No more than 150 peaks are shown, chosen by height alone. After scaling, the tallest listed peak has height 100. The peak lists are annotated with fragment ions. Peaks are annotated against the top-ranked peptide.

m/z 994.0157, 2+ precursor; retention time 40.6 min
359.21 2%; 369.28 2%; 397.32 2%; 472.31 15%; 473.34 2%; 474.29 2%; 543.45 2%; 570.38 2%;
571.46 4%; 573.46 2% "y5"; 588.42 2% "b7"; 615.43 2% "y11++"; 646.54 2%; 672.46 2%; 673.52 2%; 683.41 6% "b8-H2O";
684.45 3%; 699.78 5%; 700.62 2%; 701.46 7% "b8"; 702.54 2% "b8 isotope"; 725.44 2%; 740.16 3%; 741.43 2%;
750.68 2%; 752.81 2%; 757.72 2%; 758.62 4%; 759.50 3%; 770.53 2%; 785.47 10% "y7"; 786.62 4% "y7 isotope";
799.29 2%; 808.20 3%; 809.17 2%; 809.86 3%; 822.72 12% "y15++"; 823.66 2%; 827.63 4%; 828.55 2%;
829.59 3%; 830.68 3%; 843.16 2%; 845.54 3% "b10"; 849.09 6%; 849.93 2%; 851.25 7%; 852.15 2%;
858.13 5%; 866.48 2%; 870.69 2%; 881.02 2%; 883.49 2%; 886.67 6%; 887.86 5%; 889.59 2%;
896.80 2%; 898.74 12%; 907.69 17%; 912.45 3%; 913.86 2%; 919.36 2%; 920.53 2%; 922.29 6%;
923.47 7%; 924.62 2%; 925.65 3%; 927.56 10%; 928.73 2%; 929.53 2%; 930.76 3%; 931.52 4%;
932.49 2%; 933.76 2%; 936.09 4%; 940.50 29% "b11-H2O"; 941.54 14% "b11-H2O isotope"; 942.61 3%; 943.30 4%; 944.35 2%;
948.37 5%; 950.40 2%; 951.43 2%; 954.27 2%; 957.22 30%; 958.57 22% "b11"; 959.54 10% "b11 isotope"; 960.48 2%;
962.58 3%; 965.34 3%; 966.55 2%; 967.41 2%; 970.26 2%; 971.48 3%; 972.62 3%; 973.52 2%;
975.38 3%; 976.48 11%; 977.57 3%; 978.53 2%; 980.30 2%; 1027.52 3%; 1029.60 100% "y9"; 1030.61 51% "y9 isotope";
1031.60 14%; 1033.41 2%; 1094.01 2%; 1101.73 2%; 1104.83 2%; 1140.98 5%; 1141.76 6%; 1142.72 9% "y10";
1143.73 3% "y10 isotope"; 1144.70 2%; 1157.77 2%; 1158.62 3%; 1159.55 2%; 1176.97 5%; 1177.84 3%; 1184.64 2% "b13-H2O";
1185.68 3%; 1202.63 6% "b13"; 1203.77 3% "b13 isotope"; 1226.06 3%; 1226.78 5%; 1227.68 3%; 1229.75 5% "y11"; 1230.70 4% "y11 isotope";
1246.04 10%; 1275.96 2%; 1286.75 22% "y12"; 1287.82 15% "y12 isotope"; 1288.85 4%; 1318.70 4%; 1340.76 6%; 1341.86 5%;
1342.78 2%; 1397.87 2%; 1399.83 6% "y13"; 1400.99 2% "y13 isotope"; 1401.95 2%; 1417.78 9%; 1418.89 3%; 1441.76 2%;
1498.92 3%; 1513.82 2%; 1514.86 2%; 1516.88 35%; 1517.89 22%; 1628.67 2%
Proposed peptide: SGAAGPFLGSIPFPDVDLAR
Posterior probability: 0.99
Not ruled out: none found
Modified residues: none | Error: -2.1 ppm | Intensity explained: 42% | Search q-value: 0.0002 | Protein match: Uncharacterized ABC transporter permease Rv0072 (Rv0072, P9WG17) | Residues: 60-79

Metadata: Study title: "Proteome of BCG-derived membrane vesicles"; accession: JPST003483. Sample organism: Mycobacterium tuberculosis variant bovis BCG. Sample conditions: strain: BCG; material: membrane vesicles; extract: SDS-PAGE in-gel tryptic digest. The protease here was trypsin. Measured on LTQ Orbitrap Velos Pro. The fragment scans are low resolution (about ±0.5 m/z).